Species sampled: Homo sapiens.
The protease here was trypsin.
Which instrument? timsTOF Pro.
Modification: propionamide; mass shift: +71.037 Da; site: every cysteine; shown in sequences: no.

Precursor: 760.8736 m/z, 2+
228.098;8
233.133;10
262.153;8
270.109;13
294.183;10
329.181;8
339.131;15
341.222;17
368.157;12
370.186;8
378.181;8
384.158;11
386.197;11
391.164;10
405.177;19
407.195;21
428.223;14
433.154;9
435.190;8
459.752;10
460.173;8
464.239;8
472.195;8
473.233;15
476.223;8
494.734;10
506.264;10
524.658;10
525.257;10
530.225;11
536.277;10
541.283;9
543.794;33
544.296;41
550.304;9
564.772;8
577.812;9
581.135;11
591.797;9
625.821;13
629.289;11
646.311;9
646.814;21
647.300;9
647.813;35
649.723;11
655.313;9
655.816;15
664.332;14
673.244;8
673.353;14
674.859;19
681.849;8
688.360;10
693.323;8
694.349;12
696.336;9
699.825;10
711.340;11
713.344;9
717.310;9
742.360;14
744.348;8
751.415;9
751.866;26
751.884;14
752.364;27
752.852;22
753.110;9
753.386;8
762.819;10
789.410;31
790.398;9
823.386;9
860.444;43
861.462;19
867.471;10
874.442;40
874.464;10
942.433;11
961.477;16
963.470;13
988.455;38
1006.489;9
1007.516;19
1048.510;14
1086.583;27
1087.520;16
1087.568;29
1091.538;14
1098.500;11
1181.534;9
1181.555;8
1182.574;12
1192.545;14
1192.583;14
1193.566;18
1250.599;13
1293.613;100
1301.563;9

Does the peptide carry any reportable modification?
None.

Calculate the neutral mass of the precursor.
Applying (m/z − 1.00728) × 2 yields 1519.733 Da.

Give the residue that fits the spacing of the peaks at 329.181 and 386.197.
Gap of 57.016 observed, consistent with residue mass 57.021 for glycine (G).

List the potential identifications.
VQTGSSSPCLDLSR
Confidence: near certain

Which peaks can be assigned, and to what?
262.153 → y2
329.181 → b3
386.197 → b4
473.233 → b5
629.289 → b7-H2O
647.300 → b7
711.340 → y13^2+
744.348 → b8
751.866 → p-H2O^2+
752.364 → p-NH3^2+
874.442 → y7
961.477 → y8
1048.510 → y9
1192.545 → y11
1293.613 → y12

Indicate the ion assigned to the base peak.
m/z 1293.613 = y12; the last 12 residues (TGSSSPCLDLSR), charge 1+.

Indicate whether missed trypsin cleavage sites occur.
None.

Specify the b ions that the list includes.
b3, b4, b5, b7 and b8.